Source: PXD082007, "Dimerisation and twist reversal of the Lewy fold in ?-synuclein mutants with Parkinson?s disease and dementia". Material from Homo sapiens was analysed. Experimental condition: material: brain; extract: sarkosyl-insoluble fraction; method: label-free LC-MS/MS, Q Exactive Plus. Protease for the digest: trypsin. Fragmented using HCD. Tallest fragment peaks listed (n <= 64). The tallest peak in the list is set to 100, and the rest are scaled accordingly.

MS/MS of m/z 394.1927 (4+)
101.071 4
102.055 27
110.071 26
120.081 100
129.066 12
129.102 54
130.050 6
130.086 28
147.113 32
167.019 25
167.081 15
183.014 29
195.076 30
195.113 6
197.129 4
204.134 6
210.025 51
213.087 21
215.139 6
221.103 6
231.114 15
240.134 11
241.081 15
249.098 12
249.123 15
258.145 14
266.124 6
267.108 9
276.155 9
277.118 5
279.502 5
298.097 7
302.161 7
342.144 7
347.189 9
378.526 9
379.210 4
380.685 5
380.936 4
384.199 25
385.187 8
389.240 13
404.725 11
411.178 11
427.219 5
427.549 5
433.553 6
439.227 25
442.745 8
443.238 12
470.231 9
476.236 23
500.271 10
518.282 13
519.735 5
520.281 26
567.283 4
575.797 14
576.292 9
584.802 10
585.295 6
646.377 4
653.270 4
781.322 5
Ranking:
  EEFEHQQKELEK: 0.99
Molecular formula: C68H104N18O25 | Matched intensity: 56% | Bonds covered: 8 of 11 | Stretches of unproven order: H5-Q7
Interpreted peaks: 120.081 = imm(F), 129.102 = y1-H2O, 147.113 = y1, 130.086 = y1-NH3, 102.055 = a1, 520.281 = y8²⁺, 110.071 = imm(H), 439.227 = y10³⁺, 241.081 = b2-H2O, 249.123 = int(EF-CO), 575.797 = y9-H2O²⁺, 258.145 = y2-H2O, 518.282 = y4, 389.240 = y3, 249.098 = int(EH-H2O), 443.238 = y7-NH3²⁺, 500.271 = y4-H2O, 584.802 = y9²⁺, 276.155 = y2, 267.108 = int(EH), 576.292 = y9-NH3²⁺, 347.189 = y8³⁺, 442.745 = y7-H2O²⁺, 266.124 = int(HQ), 519.735 = b8-H2O²⁺, 277.118 = int(EF), 379.210 = y6-NH3²⁺, 101.071 = imm(Q), 646.377 = y5